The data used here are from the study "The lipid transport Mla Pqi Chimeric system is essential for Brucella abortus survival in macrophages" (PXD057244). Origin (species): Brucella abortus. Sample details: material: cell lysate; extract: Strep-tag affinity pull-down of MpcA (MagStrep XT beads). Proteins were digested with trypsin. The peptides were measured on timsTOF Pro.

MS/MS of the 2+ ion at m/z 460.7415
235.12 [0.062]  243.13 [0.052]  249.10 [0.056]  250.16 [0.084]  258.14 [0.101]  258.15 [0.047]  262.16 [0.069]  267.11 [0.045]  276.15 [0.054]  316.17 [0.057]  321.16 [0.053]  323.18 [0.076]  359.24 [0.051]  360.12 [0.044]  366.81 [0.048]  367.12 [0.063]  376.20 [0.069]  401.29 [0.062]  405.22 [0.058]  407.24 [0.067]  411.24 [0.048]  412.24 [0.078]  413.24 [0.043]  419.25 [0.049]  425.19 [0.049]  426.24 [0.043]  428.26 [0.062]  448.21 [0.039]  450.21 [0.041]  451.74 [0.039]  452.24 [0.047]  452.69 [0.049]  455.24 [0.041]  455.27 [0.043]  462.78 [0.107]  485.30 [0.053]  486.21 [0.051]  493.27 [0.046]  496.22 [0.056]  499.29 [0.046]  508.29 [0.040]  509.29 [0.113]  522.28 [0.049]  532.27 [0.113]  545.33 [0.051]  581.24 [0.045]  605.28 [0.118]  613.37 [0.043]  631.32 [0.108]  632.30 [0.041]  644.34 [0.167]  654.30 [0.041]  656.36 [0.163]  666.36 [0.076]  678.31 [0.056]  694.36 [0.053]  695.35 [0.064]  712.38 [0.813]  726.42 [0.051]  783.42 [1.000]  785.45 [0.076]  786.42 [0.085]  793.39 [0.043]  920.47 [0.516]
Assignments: 712.38 y6, 783.42 y7 +A, 486.21 b5, 695.35 y6-17, 451.74 parent-18^2, 920.47 parent
First choice: HAGGYFIR
Assignment confidence: 0.90
Elemental formula: C43H61N13O10
Explained intensity: 40%
Bonds covered: 3 of 7
Protein match: Homoserine dehydrogenase (hom, Q57CM2)
Residues: 350-357
Precursor neutral mass: 919.468 Da